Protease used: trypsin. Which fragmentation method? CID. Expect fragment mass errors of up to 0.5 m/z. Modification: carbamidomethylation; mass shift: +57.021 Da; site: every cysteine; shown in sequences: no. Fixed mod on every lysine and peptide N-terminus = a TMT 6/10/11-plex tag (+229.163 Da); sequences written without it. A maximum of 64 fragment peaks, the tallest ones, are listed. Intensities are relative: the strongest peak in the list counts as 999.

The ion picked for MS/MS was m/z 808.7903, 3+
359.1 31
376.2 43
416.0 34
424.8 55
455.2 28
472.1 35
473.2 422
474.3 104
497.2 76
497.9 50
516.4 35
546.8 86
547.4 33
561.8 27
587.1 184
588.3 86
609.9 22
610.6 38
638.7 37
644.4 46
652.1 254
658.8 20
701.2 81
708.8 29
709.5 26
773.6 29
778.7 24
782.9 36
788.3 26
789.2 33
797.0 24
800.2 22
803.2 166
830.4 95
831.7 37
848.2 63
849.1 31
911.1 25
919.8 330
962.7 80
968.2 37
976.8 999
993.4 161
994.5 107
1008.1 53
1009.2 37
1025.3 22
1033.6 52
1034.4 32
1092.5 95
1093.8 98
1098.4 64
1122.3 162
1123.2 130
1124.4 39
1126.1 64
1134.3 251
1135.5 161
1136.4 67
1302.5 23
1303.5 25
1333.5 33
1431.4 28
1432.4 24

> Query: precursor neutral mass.
Result 2423.349 Da; calc: (m/z − 1.00728) × 3.

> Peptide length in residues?
Length: 14 residues.

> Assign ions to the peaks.
y1 = 376.2; b2 = 472.1; y2 = 473.2; y2+i = 474.3; y4(2+) = 497.2; y5(2+) = 546.8; b3 = 587.1; b3+i = 588.3; y7(2+) = 652.1; b4 = 701.2; y8(2+) = 708.8; y3 = 830.4; b5 = 848.2; b5+i = 849.1; y11(2+) = 919.8; y12(2+) or b12(2+) = 976.8; y4 = 993.4; y4+i = 994.5; b6 = 1008.1; b6+i = 1009.2; y13(2+) = 1033.6; y5 = 1092.5; b7 = 1122.3; b7+i = 1123.2; b10 = 1431.4; b10+i = 1432.4

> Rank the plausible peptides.
ELDNFCNPIVYKPK, high, 99%

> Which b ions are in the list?
b2, b3, b4, b5, b6, b7 and b10.

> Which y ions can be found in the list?
y1, y2, y3, y4, y5, y7, y8, y11 and y13.

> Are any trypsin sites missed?
Zero.

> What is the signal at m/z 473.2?
Assignment for m/z 473.2: y2, i.e. the last 2 residues (PK), charge 1+.